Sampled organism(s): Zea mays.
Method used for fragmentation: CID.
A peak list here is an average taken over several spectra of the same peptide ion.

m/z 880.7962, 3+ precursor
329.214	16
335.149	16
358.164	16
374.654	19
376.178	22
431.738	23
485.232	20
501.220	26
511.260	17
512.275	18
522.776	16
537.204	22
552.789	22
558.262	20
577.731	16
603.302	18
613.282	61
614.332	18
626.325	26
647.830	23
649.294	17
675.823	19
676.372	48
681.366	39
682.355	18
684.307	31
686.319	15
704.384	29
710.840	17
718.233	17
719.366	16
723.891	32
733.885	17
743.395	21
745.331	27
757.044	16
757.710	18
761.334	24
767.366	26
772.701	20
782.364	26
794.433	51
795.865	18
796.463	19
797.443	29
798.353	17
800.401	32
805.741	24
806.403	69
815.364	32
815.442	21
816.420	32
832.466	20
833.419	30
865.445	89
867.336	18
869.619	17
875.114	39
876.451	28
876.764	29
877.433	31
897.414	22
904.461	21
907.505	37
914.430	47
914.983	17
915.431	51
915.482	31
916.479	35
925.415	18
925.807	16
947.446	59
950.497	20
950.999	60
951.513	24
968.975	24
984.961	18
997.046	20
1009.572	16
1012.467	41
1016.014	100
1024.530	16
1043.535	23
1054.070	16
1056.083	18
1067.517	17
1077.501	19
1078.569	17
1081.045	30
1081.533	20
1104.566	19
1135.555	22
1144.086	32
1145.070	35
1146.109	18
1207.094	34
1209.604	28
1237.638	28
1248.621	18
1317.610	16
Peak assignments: {"329.21": "b3", "358.16": "y3-H2O", "376.18": "y3", "603.30": "b10^2", "613.28": "y10^2", "649.29": "y5", "704.38": "b6", "806.40": "b14-NH3^2", "815.44": "b7-H2O", "816.42": "b7-NH3", "833.42": "b7", "875.11": "precursor-NH3^3", "904.46": "y15^2", "914.98": "b16^2", "915.48": "b16^2 isotope", "925.42": "y7", "968.98": "y16^2", "1012.47": "y8", "1207.09": "y20^2"}
Top candidate: KVTIDFEPFKPINVSLYLC(cam)DNK
Posterior probability: 0.90
Modified residues: carbamidomethylation on C19
Cleavages seen: 11 of 21